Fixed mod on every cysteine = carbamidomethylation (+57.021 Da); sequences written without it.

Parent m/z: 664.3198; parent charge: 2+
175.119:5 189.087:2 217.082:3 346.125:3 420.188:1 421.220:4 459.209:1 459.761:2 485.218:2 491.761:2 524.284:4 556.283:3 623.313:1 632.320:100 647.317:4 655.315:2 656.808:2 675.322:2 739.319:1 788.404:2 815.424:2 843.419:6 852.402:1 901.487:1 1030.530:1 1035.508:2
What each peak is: 175.12 -> y1 | 485.22 -> y3 | 491.76 -> y7++ | 556.28 -> y8++ | 217.08 -> b2 | 346.13 -> b3 | 459.21 -> b4 | 843.42 -> b7 | 421.22 -> y3-CH4SO | 739.32 -> y5-NH3 | 852.40 -> y6-NH3 | 459.76 -> y7-CH4SO++ | 524.28 -> y8-CH4SO++ | 189.09 -> a2 | 815.42 -> a7 | 632.32 -> precursor-CH4SO++ | 655.32 -> precursor-H2O++
First choice: SEELIRDM[Oxidation]YR (confidence 0.99)
Modified residues: oxidation on M8; Mass error: +0.9 ppm; Intensity explained: 90%; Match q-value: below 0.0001; Protein match: Inactive ATP-dependent zinc metalloprotease FTSHI 1 (KIW84_070709, A0A9D4VH19); Protein positions: 830-839

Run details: Species: Lathyrus oleraceus. The study asks how lipids move from the chloroplast envelope to the thylakoid membrane, testing for direct membrane contacts. Pea chloroplast membranes were split into inner envelope and thylakoid fractions and then separated on continuous sucrose gradients. Serial gradient fractions were profiled by proteomics to find proteins enriched in an intermediate-density membrane population. Protease: trypsin. The mass spectrometer was Orbitrap Eclipse.